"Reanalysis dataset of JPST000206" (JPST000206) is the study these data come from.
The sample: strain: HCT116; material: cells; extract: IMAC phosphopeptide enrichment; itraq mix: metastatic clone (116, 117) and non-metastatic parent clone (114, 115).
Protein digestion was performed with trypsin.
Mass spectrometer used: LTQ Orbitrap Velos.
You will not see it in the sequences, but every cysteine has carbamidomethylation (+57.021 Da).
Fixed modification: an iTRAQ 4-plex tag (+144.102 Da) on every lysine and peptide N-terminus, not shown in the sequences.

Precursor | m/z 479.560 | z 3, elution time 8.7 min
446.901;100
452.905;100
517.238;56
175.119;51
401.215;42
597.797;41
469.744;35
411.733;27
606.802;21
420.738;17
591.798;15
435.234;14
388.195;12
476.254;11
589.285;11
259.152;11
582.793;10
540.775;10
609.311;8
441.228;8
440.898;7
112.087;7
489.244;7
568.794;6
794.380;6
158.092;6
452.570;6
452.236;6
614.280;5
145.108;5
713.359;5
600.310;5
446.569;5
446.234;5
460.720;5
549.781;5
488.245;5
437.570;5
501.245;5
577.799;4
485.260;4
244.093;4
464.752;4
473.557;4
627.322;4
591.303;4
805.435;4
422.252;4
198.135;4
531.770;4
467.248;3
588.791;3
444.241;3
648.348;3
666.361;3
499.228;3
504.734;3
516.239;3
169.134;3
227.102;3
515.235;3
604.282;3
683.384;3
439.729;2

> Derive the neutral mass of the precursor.
1435.658 Da, which is the difference m/z − 1.00728 multiplied by 3.

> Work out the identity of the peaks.
parent-H3PO4+++ 446.90, b3 517.24, y1 175.12, y3 401.22, b7-H3PO4++ 469.74, y7-H3PO4++ 411.73, b6++ 435.23, b2 388.20, y8-H3PO4++ 476.25, b1 259.15, b9-H3PO4++ 582.79, y9-H3PO4++ 540.78, immonium R-NH3 112.09, a3 489.24, y1-NH3 158.09, cleaved tag 145.11, b5 713.36, y7++ 460.72, parent-H2O+++ 473.56, b3-H2O 499.23, y8-H2O++ 516.24, internal EP 227.10

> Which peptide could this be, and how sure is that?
{"NEEPVRS[+79.9663]PER": 0.99}

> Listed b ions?
b1, b2, b3, b5 and b6.